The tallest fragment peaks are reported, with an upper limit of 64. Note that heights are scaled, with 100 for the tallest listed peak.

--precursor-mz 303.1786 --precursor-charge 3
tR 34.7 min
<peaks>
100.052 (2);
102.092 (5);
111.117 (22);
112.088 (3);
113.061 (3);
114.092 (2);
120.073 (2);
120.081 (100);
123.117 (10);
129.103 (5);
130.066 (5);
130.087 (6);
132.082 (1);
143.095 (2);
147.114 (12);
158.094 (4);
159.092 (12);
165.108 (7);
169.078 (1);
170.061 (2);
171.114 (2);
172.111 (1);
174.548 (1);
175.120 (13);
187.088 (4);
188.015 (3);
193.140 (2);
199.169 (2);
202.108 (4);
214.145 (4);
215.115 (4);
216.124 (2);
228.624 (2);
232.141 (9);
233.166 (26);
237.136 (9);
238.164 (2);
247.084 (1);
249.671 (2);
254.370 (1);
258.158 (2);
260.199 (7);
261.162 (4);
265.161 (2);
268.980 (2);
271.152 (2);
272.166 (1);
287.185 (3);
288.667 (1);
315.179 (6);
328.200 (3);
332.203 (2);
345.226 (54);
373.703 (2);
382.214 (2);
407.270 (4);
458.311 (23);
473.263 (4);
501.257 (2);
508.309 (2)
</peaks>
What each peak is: 112.088 = imm R-NH3, 120.081 = imm F, 129.103 = y1-H2O, 130.087 = y1-NH3, 147.114 = y1, 158.094 = b3^2, 159.092 = imm W, 258.158 = b2, 260.199 = y2, 287.185 = a3, 288.667 = y4-NH3^2, 315.179 = b3, 407.270 = y3, 473.263 = a4, 501.257 = b4
Rank 1: RTGWFLK
Estimated confidence: probable, 95%
Next best: none found
Formula: C44H66N12O9
Error: +7.0 ppm
Matched intensity: 40%
Bond coverage: 5 of 6
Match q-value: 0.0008
Organism: Saccharomyces cerevisiae
Observed mass: 906.514 Da
Order not shown by the fragments: R1-T2

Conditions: The sample analysed here came from Saccharomyces cerevisiae. The sample: material: mitochondria; genotype: fmp40 deletion; method: Orbitrap Exploris 480, DDA positive mode. Proteins were subjected to digestion with trypsin. Fragmentation: HCD.